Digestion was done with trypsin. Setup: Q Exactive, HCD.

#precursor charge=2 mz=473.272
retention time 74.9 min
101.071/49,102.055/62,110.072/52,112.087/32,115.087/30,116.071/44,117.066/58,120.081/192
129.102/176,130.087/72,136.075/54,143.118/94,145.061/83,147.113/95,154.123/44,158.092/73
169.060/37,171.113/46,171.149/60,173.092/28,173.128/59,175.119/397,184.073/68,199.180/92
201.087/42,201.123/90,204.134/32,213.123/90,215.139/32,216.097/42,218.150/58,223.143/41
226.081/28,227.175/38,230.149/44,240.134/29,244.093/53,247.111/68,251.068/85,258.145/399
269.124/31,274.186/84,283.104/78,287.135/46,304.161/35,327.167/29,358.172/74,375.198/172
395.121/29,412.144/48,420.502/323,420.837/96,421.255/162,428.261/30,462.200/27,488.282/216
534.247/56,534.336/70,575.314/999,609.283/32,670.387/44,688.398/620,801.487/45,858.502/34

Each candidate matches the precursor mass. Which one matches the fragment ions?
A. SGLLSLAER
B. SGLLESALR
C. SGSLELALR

Option A. Matched fragment ions of the b and y series: 10 for A, 7 for B and 4 for C.

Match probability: 0.99
What each peak is:
102.055 imm. E
112.087 imm. R-NH3
117.066 a2+
143.118 int. GL-CO
145.061 b2+
158.092 y1-NH3+
171.113 int. GL
173.092 int. AE-CO
173.128 int. LS-CO
175.119 y1+
199.180 int. LL-CO
201.087 int. AE
201.123 int. LS
227.175 int. LL
230.149 a3+
240.134 b3-H2O+
258.145 b3+
287.135 y2-NH3+
304.161 y2+
358.172 y3-NH3+
375.198 y3+
488.282 y4+
575.314 y5+
670.387 y6-H2O+
688.398 y6+
801.487 y7+
858.502 y8+